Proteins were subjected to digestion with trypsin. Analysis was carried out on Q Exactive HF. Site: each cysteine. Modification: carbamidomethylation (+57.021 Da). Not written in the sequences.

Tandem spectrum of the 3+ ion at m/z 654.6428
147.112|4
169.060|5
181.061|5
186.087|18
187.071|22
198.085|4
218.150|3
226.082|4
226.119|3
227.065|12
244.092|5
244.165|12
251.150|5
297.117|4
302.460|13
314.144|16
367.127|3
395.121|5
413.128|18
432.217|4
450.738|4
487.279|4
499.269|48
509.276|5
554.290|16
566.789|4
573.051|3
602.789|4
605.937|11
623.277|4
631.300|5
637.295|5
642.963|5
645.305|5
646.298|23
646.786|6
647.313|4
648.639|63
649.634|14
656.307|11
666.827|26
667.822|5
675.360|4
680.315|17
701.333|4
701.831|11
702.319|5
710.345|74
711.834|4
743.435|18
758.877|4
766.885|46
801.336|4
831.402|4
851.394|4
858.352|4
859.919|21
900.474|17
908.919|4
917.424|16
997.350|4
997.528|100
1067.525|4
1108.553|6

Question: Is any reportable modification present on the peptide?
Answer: None.

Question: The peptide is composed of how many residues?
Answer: The peptide has 17 residues.

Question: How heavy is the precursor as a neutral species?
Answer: With 1.00728 as the proton mass, (m/z − 1.00728) × 3 = 1960.907 Da.

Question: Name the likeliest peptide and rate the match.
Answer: {"QDGELSAEDEERRQTAK": "near certain, 99%"}

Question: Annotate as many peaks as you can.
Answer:
m/z 147.112: y_1
m/z 169.060: internal-GE-H2O
m/z 187.071: internal-GE
m/z 218.150: y_2
m/z 226.082: b_2-H2O
m/z 227.065: b_2-NH3
m/z 244.092: b_2
m/z 413.128: b_4-NH3
m/z 509.276: y_8^2
m/z 566.789: y_9^2
m/z 631.300: y_10^2
m/z 648.639: parent-H2O^3
m/z 666.827: y_11^2
m/z 701.333: y_12-H2O^2
m/z 701.831: y_12-NH3^2
m/z 710.345: y_12^2
m/z 766.885: y_13^2
m/z 831.402: y_14^2
m/z 851.394: y_15-NH3^2
m/z 859.919: y_15^2
m/z 908.919: y_16-NH3^2
m/z 917.424: y_16^2

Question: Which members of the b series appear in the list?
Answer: b2.